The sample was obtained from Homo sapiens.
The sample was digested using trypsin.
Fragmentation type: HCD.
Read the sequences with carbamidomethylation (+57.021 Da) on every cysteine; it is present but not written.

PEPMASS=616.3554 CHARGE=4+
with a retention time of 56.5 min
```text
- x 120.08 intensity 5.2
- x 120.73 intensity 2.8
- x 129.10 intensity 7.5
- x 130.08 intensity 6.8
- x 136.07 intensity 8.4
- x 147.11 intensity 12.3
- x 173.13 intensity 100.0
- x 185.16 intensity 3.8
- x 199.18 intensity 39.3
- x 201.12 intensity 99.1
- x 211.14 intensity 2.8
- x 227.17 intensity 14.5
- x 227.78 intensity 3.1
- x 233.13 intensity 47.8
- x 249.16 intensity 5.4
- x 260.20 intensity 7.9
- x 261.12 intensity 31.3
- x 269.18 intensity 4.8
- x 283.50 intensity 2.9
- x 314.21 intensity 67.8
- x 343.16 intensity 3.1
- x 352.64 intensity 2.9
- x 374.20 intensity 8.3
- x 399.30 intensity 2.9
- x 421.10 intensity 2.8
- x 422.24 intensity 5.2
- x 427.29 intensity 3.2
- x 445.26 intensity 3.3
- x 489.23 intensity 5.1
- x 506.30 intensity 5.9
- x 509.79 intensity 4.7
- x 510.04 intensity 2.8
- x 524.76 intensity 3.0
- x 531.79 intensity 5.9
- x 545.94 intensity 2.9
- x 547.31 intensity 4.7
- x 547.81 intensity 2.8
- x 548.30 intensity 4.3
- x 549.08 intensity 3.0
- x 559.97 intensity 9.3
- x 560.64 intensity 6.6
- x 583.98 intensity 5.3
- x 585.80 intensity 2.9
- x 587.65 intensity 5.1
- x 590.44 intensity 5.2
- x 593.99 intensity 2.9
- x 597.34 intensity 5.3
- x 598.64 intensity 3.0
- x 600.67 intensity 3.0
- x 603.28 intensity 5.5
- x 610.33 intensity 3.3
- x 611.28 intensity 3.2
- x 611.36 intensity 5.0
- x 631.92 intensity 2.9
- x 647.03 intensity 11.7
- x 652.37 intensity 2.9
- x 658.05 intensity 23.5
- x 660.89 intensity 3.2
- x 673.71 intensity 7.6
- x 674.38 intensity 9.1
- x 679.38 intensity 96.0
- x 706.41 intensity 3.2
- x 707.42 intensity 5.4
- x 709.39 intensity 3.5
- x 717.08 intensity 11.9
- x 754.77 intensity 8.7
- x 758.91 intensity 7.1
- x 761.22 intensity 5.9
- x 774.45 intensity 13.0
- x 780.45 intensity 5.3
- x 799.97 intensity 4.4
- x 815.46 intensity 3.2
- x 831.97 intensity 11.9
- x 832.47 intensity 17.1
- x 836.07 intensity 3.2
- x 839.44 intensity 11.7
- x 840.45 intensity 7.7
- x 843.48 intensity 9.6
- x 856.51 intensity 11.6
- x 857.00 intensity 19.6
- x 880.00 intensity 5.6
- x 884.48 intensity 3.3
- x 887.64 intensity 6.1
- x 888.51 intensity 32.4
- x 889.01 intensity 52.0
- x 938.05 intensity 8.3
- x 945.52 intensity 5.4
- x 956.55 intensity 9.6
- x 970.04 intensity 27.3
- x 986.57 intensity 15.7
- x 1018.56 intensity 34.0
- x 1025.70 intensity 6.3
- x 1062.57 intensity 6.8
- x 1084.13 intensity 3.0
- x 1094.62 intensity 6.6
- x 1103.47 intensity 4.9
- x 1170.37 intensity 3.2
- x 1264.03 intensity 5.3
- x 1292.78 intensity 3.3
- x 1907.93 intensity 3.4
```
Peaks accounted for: y1-H2O 129.10, y1-NH3 130.08, imm. Y 136.07, y1 147.11, a2 173.13, int(LL-CO) 199.18, b2 201.12, int(IP) 211.14, int(LL) 227.17, int(PY-CO) 233.13, y2 260.20, int(PY) 261.12, b3 314.21, int(LDN) 343.16, int(IPY) 374.20, a4 399.30, y7^2+ 422.24, b4 427.29, int(PYLD) 489.23, y4 506.30, y9^2+ 547.31, y10^2+ 611.36, y16^3+ 647.03, y11^2+ 660.89, y17^3+ 679.38, y6 706.41, y18^3+ 717.08, y19^3+ 754.77, y13^2+ 774.45, y14-CH4SO^2+ 799.97, y14^2+ 831.97, y14^2+ isotope 832.47, y7 843.48, y15-CH4SO^2+ 856.51, y15-NH3^2+ 880.00, y15^2+ 888.51, y15^2+ isotope 889.01, y16-CH4SO^2+ 938.05, y8 956.55, y16^2+ 970.04, y17-CH4SO^2+ 986.57, y17^2+ 1018.56
Ranked matches:
1) SLLIPYLDNLVKHLHSIM[Oxidation]VLK (probable)
Modified residues: oxidation on M18; Formula: C115H192N28O29S; Matched intensity: 74%; Protein: Importin-5 (IPO5, O00410); Position in protein: 476-496; Precursor neutral mass: 2461.392 Da; Stretches of unproven order: S1-L2, N9-L10, S16-I17, M18-V19